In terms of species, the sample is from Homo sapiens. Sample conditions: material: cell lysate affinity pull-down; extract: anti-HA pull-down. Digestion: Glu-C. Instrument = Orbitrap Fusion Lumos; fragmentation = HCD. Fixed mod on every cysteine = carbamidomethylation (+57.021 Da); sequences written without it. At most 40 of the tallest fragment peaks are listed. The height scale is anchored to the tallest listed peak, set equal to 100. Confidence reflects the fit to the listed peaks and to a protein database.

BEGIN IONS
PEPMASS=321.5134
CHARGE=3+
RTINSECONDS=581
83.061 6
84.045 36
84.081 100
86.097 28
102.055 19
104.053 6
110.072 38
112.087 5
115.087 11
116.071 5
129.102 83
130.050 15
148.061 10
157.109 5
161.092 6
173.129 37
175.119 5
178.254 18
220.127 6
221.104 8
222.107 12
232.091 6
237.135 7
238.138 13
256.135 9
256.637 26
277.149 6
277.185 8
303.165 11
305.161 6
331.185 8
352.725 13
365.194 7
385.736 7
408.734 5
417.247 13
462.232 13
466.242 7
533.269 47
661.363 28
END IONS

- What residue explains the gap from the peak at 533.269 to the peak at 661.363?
  The match is lysine (K): gap 128.094, residue mass 128.095.

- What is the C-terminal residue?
  Glutamate (E)

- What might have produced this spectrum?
  TSIKAARSE
How sure: very high

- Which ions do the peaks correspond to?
  84.045: imm E-18; 84.081: imm K-17; 86.097: imm L/I; 102.055: imm E; 112.087: imm R-17; 130.050: y1-18; 148.061: y1; 161.092: a2; 331.185: y6^2+; 462.232: y4; 533.269: y5; 661.363: y6

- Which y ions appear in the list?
  y1, y4, y5 and y6.

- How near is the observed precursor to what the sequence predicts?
  The theoretical value, m/z 321.5137, yields a relative error of -0.9 ppm.

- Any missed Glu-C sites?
  No missed cleavages.

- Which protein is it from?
  WD repeat-containing protein 46 (WDR46, O15213), residues 142 to 150.